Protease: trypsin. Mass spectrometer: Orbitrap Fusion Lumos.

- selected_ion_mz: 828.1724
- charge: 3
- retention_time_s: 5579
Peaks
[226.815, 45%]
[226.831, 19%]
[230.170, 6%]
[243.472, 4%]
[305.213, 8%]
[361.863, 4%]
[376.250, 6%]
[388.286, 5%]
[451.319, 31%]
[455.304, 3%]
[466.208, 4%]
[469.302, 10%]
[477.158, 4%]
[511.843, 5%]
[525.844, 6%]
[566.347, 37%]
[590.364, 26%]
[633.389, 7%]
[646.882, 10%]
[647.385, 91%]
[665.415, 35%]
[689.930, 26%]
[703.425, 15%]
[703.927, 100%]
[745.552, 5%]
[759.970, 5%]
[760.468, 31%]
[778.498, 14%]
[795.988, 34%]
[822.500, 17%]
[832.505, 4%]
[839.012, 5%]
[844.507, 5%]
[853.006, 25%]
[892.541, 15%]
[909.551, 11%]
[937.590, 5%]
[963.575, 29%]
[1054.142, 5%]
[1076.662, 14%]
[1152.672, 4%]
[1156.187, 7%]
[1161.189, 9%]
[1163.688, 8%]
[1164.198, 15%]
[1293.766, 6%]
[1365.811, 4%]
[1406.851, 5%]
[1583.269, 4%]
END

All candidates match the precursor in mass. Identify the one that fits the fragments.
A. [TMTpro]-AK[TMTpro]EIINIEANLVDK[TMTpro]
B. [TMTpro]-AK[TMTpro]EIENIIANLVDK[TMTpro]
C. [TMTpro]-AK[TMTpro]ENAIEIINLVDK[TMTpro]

B, that is, [TMTpro]-AK[TMTpro]EIENIIANLVDK[TMTpro]. Count the b and y ions that match: 15 for A, 21 for B and 12 for C.

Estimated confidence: confident, 99%
Assigned peaks: 305.21 [tag ion], 376.25 [b1], 451.32 [y1], 469.30 [b3++], 525.84 [b4++], 566.35 [y2], 590.36 [b5++], 647.39 [b6++], 665.42 [y3], 703.93 [b7++], 760.47 [b8++], 778.50 [y4], 795.99 [b9++], 822.50 [precursor-NH3+++], 853.01 [b10++], 892.54 [y5], 909.55 [b11++], 937.59 [b3], 963.58 [y6], 1054.14 [y13++], 1076.66 [y7], 1293.77 [b6], 1406.85 [b7]